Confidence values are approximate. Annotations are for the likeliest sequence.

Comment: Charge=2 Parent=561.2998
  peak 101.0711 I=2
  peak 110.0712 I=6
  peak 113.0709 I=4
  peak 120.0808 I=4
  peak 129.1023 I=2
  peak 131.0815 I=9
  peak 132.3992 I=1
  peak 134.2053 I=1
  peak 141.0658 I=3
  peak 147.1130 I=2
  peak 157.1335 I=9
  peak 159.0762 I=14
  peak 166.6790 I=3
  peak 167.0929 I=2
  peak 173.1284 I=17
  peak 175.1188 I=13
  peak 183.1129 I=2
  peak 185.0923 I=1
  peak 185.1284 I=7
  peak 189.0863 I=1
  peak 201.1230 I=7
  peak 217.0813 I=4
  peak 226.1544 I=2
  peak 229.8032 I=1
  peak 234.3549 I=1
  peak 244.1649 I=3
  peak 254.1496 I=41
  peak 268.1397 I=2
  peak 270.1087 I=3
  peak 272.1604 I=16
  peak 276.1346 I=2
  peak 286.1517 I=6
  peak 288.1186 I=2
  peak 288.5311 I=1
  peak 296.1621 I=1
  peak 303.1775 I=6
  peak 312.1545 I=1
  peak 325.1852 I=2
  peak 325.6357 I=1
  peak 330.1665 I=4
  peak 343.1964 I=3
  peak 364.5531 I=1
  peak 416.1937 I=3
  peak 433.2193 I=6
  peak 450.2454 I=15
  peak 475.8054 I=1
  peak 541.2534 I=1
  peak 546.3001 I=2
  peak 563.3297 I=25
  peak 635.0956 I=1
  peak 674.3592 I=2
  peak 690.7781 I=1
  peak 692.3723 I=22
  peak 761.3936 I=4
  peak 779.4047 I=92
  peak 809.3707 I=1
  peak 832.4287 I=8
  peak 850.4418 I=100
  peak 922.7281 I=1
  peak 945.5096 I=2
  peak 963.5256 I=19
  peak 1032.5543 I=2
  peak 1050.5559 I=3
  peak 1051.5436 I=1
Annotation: 175.1188 y1; 303.1775 y2; 450.2454 y3; 563.3297 y4; 692.3723 y5; 779.4047 y6; 850.4418 y7; 963.5256 y8; 1050.5559 y9; 159.0762 b2; 272.1604 b3; 343.1964 b4; 286.1517 y2-NH3; 433.2193 y3-NH3; 546.3001 y4-NH3; 674.3592 y5-H2O; 761.3936 y6-H2O; 832.4287 y7-H2O; 945.5096 y8-H2O; 1032.5543 y9-H2O; 141.0658 b2-H2O; 254.1496 b3-H2O; 325.1852 b4-H2O; 131.0815 a2; 244.1649 a3; 157.1335 LA-CO internal; 173.1284 SL-CO internal; 183.1129 SL-H2O internal; 185.1284 LA internal; 189.0863 SE-CO internal; 201.1230 SL internal; 217.0813 SE internal; 270.1087 ASE-H2O internal; 276.1346 FQ internal; 288.1186 ASE internal; 312.1545 SEL-H2O internal; 330.1665 SEL internal; 101.0711 Q immonium; 120.0808 F immonium
ID: ASLASELFQR
P(correct): 0.99
Mods: none
Theoretical neutral mass: 1120.5877 Da
Intensity explained: 91%
Measured neutral mass: 1120.585 Da

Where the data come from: The material is from Homo sapiens. Conditions of this sample: clinical group: histologically normal; time: adult; material: liver; extract: basic reversed-phase peptide fractionation; method: basic reversed-phase fractionation, LTQ Orbitrap Velos; fraction: 23. Fragmentation mode: HCD.